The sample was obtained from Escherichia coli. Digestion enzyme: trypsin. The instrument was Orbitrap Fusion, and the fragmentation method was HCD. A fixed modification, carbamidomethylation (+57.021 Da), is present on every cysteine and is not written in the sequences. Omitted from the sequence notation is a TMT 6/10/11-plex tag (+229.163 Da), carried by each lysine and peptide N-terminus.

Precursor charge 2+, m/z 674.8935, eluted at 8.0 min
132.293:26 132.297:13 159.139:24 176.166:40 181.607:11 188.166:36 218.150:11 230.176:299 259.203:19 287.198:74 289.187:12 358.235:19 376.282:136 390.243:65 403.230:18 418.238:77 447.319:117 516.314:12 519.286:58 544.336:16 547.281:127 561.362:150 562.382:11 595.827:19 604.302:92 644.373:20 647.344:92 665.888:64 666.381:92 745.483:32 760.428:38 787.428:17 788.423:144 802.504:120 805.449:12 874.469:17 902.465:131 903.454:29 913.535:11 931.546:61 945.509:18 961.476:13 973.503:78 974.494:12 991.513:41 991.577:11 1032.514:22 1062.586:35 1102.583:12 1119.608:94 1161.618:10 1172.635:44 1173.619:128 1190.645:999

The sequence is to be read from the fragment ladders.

The neutral mass of the precursor (m/z 674.8935, 2+) is 1347.772 Da.

The y ions, taken from the C-terminus, build up from water plus a proton (19.018):
y1 376.282: +357.264 = K(+229.16)
y2 447.319: +71.037 = A
y3 561.362: +114.043 = N
y5 745.483: +184.121 = perhaps A + L/I (order unknown)
y6 802.504: +57.021 = G
y7 931.546: +129.042 = E
y8 1062.586: +131.040 = M
Final y -> MH+: 286.19 = G with the terminal +229.16

Series: b; read from: N-terminus; start: a proton (1.007):
b1 287.198: +286.191 = G with the terminal +229.16
b2 418.238: +131.040 = M
b3 547.281: +129.043 = E
b4 604.302: +57.021 = G
b6 788.423: +184.121 = perhaps A + L/I (order unknown)
b7 902.465: +114.042 = N
b8 973.503: +71.038 = A
What remains between the final b ion and the whole peptide (MH+, less water)? 357.27 = K(+229.16)

From these steps alone: GMEG[184.121 Da]NAK.

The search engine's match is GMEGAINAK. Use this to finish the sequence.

- AI: calculated 184.121, observed 184.121
The whole peptide comes to 1347.759 Da, against 1347.772 measured.

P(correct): 0.99
Peaks accounted for: y1 = 376.282; y2 = 447.319; y3 = 561.362; y5 = 745.483; y6 = 802.504; y7 = 931.546; y8 = 1062.586; b1 = 287.198; b2 = 418.238; b3 = 547.281; b4 = 604.302; b6 = 788.423; b7 = 902.465; b8 = 973.503; y3-NH3 = 544.336; y7-H2O = 913.535; a1 = 259.203; a2 = 390.243; a3 = 519.286; a6 = 760.428; a7 = 874.469; a8 = 945.509; precursor-H2O++ = 665.888; precursor-NH3++ = 666.381